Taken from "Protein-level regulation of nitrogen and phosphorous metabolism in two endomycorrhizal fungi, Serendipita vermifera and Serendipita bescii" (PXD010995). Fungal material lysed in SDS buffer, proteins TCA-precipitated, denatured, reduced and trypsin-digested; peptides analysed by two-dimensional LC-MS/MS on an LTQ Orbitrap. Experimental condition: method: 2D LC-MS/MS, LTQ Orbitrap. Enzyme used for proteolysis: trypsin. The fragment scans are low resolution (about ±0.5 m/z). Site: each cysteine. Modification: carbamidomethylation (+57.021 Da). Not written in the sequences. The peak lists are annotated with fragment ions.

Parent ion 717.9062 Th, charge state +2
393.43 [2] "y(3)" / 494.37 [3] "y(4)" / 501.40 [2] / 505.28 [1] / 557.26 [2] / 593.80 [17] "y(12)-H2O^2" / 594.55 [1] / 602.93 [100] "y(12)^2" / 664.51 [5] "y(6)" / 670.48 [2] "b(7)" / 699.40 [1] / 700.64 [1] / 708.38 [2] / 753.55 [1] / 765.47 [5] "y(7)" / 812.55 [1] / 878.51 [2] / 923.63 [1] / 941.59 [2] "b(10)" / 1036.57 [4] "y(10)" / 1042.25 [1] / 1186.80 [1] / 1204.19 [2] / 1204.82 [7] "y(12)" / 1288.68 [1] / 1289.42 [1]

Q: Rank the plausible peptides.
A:
- VMPAGTITGLTFVK (99%)

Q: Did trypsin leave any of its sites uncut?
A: Count: 0.

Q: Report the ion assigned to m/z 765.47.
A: The peak at m/z 765.47 comes from y(7), that is, the last 7 residues (TGLTFVK), charge 1+.